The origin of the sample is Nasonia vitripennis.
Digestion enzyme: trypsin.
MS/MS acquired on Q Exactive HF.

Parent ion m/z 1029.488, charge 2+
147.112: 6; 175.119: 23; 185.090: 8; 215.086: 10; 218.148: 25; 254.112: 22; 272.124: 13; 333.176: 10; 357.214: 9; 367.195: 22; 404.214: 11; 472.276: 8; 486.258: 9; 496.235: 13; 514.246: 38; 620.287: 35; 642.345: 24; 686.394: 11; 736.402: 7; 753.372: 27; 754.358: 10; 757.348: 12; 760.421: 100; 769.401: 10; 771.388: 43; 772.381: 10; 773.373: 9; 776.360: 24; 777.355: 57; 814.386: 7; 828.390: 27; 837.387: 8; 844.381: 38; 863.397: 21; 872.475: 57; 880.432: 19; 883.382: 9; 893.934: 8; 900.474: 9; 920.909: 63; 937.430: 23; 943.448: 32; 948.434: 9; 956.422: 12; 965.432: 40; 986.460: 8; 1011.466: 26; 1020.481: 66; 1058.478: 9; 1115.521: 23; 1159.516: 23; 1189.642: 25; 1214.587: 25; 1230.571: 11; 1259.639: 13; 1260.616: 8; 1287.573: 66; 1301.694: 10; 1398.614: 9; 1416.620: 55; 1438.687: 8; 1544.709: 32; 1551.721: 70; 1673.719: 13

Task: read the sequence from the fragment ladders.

The precursor has m/z 1029.488 and charge 2+, which gives a neutral mass of 2056.961 Da.

Here is the y series, read from the C-terminus and starting from water plus a proton (19.018):
y1 147.112: +128.094 = K
y2 218.148: +71.036 = A
y3 333.176: +115.028 = D
y4 404.214: +71.038 = A
y6 620.287: +216.073 = a mass that would fit D + T, or E + S
y7 757.348: +137.061 = H
y8 844.381: +87.033 = S
y9 943.448: +99.067 = V
y10 1058.478: +115.030 = D
y11 1159.516: +101.038 = T
y12 1230.571: +71.055 = A
y13 1287.573: +57.002 = G
y14 1416.620: +129.047 = E
y15 1544.709: +128.089 = K
Remainder from the last y ion to MH+: 513.26 = a gap, left open

For the b series, read from the N-terminus and start from a proton (1.007):
b2 185.090: +184.083 = a mass that would fit P + S
b3 272.124: +87.034 = S
b5 514.246: +242.122 = a mass that would fit E + L/I, or K + N
b6 642.345: +128.099 = K
b7 771.388: +129.043 = E
b ion 1115.521: +344.133 = a gap, left open
b ion 1214.587: +99.066 = V
b ion 1438.687: +224.100 = a mass that would fit H + S

Together the steps give <184.083>S<242.122>KEGATDVSH<216.073>ADAK, with each open stretch written as its mass.

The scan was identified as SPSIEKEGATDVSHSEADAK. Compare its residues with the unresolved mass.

184.083 Da is SP, whose residues add up to 184.085.
242.122 Da is IE, whose residues add up to 242.127.
216.073 Da is SE, whose residues add up to 216.075.
The whole peptide comes to 2056.955 Da, against 2056.961 measured.

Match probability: 99%
Assigned peaks: 147.112 (y1); 185.090 (b2); 218.148 (y2); 254.112 (b3-H2O); 272.124 (b3); 333.176 (y3); 367.195 (b4-H2O); 404.214 (y4); 486.258 (a5); 496.235 (b5-H2O); 514.246 (b5); 620.287 (y6); 642.345 (b6); 753.372 (b7-H2O); 754.358 (b7-NH3); 757.348 (y7); 771.388 (b7); 828.390 (y16-H2O++); 837.387 (y16++); 844.381 (y8); 863.397 (b17++); 893.934 (y17++); 920.909 (b18++); 937.430 (y18++); 943.448 (y9); 956.422 (b19++); 1020.481 (precursor-H2O++); 1058.478 (y10); 1115.521 (b11); 1159.516 (y11); 1214.587 (b12); 1230.571 (y12); 1287.573 (y13); 1398.614 (y14-H2O); 1416.620 (y14); 1438.687 (b14); 1544.709 (y15)